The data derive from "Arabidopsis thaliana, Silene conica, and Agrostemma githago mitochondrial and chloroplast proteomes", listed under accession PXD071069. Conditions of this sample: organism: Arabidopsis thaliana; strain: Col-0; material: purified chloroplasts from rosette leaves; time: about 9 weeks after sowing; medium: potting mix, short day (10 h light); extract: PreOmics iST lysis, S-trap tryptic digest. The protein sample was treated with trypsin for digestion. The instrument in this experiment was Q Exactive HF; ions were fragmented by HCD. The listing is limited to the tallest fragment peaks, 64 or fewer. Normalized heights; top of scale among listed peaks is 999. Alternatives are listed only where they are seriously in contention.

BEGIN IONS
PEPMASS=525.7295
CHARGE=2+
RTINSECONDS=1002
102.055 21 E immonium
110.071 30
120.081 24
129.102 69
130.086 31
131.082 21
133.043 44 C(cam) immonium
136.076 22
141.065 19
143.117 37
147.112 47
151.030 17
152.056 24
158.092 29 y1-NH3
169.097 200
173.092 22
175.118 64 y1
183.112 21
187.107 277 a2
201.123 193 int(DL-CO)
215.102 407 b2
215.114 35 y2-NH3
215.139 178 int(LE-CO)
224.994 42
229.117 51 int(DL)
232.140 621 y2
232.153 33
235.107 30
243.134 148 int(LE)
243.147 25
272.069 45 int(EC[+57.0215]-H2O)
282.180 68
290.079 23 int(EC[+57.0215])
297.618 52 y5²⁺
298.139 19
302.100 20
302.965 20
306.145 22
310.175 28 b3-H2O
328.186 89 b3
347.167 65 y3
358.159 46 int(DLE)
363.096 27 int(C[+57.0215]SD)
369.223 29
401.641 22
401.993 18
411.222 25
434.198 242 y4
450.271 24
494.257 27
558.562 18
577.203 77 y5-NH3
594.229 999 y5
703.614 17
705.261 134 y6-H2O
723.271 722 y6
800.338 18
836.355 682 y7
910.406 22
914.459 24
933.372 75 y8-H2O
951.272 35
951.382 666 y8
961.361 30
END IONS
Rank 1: VDLEC[+57.0215]SDGR
P(correct): 99%
Runners-up: none found
Chemical formula: C40H67N13O18S
Share of listed intensity explained: 84%
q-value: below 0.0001
Residues the ladder does not order: none